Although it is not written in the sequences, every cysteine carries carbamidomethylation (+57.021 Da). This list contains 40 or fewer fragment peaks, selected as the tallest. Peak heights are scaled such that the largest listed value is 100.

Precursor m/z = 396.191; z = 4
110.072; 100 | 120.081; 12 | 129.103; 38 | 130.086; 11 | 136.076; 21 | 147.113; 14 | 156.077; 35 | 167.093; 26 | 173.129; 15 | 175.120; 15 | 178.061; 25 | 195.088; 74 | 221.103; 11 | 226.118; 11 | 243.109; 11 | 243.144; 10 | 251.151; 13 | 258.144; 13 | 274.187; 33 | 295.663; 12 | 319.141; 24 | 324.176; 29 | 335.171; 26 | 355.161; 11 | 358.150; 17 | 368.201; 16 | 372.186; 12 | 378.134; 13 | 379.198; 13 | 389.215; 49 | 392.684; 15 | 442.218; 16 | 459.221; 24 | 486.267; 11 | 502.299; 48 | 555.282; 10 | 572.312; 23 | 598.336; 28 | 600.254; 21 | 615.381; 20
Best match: GHYQNVVDVREEH [high, 99%]
PTMs: none
Calculated mass: 1580.7332 Da
Explained intensity: 38%
Bond coverage: 7 of 12
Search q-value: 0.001
Protein: Semenogelin-2 (SEMG2, Q02383)
Protein's organism: Homo sapiens
Measured neutral mass: 1580.735 Da
Ions assigned:
| m/z | ion |
|---|---|
| 156.077 | y1 |
| 335.171 | y5²⁺ |
| 392.684 | y6²⁺ |
| 442.218 | y7²⁺ |
| 195.088 | b2 |
| 358.150 | b3 |
| 600.254 | b5 |
| 167.093 | a2 |
| 110.072 | immonium H |
| 136.076 | immonium Y |

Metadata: Sample organism: Homo sapiens. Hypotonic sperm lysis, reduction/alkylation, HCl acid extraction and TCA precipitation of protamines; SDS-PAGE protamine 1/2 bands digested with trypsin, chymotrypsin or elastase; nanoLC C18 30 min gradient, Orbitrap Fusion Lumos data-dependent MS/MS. Conditions of this sample: material: sperm; extract: acid-extracted protamines, gel bands of protamine 1 and 2. The proteins were cleaved with trypsin. Measurements were performed with Orbitrap Fusion Lumos as the instrument.